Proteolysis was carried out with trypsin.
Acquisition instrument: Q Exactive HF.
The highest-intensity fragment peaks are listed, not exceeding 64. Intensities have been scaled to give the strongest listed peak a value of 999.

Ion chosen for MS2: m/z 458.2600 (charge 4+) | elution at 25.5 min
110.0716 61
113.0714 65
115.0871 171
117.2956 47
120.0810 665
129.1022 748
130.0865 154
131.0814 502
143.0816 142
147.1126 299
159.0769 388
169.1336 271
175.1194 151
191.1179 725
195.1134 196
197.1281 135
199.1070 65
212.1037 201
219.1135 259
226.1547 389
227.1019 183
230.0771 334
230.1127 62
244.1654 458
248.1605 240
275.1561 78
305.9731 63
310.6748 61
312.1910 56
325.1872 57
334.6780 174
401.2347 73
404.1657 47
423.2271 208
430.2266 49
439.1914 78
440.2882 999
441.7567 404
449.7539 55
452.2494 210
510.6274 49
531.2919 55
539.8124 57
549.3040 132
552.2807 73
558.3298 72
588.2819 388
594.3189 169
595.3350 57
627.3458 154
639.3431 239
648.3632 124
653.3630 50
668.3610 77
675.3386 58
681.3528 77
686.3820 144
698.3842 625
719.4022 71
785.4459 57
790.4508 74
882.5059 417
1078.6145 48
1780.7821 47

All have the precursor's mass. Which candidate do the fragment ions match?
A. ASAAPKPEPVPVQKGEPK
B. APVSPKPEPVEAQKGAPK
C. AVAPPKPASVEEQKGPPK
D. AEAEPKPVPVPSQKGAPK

A fits best.

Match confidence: confident, 99%
Ion assignments: 129.10 y1-H2O+, 131.08 a2+, 244.17 y2+, 882.51 y8+, 441.76 y8++, 226.15 y2-H2O+, 159.08 b2+, 147.11 y1+, 639.34 internal PVQKGE, 452.25 internal PKPE, 212.10 b3-H2O+, 130.09 y1-NH3+, 686.38 y6+, 549.30 internal PKPEP, 668.36 y6-H2O+, 558.33 y5+, 230.11 b3+, 785.45 y7+, 595.34 y11-H2O++, 325.19 internal PVQ, 539.81 y10++, 430.23 y4+, 510.63 y14+++, 1078.61 y10+